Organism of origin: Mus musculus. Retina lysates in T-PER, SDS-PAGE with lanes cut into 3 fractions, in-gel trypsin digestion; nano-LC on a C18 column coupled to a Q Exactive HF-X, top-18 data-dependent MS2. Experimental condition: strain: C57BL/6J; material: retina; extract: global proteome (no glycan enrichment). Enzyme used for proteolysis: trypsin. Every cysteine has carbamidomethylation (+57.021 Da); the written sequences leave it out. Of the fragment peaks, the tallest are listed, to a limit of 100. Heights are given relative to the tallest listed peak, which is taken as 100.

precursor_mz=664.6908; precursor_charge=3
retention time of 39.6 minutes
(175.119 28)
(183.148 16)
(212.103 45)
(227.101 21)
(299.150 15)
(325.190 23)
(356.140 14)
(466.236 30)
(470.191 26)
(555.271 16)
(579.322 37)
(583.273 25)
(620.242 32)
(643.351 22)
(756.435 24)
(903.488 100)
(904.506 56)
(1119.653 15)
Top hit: PEENIFLFVPNLIGYAR
Confidence: 99%
Competing matches: none
Chemical formula: C95H142N22O25 | Explained intensity: 63% | Backbone bonds with an ion: 8 of 16 | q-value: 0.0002 | Taxon: Mus musculus | Neutral mass: 1991.051 Da | Stretches of unproven order: P1-E2, F6-V9, P10-L12, G14-A16
Annotated peaks: 175.119 y1, 212.103 int(PN), 227.101 b2, 356.140 b3, 466.236 y4, 470.191 b4, 555.271 a5, 579.322 y5, 583.273 b5, 903.488 y8